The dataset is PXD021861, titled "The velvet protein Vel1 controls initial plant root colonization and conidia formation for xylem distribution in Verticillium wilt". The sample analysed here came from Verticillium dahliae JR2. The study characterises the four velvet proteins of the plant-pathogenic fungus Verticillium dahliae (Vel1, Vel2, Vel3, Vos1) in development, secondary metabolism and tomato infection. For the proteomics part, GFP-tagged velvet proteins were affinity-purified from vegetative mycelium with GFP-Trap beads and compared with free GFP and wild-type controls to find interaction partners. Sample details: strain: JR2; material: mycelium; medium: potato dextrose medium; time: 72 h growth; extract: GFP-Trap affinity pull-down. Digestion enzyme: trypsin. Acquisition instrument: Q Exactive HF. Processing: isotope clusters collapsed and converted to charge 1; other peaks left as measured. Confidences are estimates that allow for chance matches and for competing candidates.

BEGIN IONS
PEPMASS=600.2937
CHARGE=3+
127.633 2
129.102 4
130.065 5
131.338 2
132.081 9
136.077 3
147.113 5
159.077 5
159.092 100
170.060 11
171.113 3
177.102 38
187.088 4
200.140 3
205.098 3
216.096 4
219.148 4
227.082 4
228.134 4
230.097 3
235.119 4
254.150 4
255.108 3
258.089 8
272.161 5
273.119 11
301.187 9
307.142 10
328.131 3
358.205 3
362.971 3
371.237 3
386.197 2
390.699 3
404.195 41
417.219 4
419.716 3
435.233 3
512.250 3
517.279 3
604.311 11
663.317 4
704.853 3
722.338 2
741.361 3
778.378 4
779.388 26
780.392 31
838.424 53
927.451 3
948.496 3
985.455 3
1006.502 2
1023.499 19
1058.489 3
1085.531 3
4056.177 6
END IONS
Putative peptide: GFWGTNLGQPHSLPC[+57.0215]K
Match confidence: 0.99
PTMs: carbamidomethylation on C15
Chemical formula: C81H119N23O22S
Calculated monoisotopic mass: 1797.8621 Da
Mass error: -1.6 ppm
Taxon: Verticillium dahliae
Order taken from the database: G1-F2, G4-L7, G8-Q9
Labelled peaks: 129.10 y1-H2O, 147.11 y1, 159.08 int. GT, 159.09 imm(W), 171.11 int. LG, 177.10 a2, 187.09 b2-H2O, 200.14 int. NL-CO, 205.10 b2, 216.10 int. TN, 228.13 int. NL, 230.10 int. PC[+57.0215]-CO, 235.12 int. PH, 255.11 int. GTN-H2O, 258.09 int. PC[+57.0215], 273.12 int. GTN, 307.14 y2, 404.20 y3, 419.72 y7++, 435.23 int. PHSL, 512.25 y9++, 517.28 y4, 604.31 y5, 704.85 y13++, 741.36 y6, 838.42 y7, 1023.50 y9, 1058.49 b10